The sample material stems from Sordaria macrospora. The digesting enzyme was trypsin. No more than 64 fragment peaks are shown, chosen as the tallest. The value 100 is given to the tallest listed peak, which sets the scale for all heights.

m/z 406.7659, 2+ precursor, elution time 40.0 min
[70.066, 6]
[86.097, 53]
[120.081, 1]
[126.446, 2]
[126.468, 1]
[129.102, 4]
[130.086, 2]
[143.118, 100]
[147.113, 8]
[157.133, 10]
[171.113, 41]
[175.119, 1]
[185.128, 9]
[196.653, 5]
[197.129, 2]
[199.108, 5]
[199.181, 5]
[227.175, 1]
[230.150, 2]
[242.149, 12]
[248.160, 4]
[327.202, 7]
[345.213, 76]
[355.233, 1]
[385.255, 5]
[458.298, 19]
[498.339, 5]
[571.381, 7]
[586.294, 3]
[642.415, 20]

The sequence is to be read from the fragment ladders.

The precursor at m/z 406.7659, charge 2+, has a neutral mass of 811.517 Da.

y series (read from the C-terminus; start 19.018, water plus a proton):
y1 147.113: +128.095 = K
y2 248.160: +101.047 = T
y3 345.213: +97.053 = P
y4 458.298: +113.085 = L/I
y5 571.381: +113.083 = L/I
y6 642.415: +71.034 = A
Step from the last y ion to MH+: 170.11 = a gap, perhaps A + V, or G + L/I

Reading the b ions from the N-terminus, with a proton (1.007) as the start:
b2 171.113: +170.106 = a gap, perhaps A + V, or G + L/I
b3 242.149: +71.036 = A
b4 355.233: +113.084 = L/I

These steps get as far as (170.106 Da)ALLPTK, leaving the gaps open. L = Leu or Ile.

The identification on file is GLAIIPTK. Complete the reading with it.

GL accounts for the 170.106 gap (calc. 170.106).
Its calculated mass is 811.517 Da, and the precursor gives 811.517.

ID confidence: 0.99
What each peak is: imm P = 70.066, imm L/I = 86.097, y1-H2O = 129.102, y1-NH3 = 130.086, a2 = 143.118, y1 = 147.113, int LA-CO = 157.133, b2 = 171.113, int LA = 185.128, int PT = 199.108, int II-CO = 199.181, int II = 227.175, y2-H2O = 230.150, b3 = 242.149, y2 = 248.160, y3-H2O = 327.202, y3 = 345.213, b4 = 355.233, y4 = 458.298, y5 = 571.381, y6 = 642.415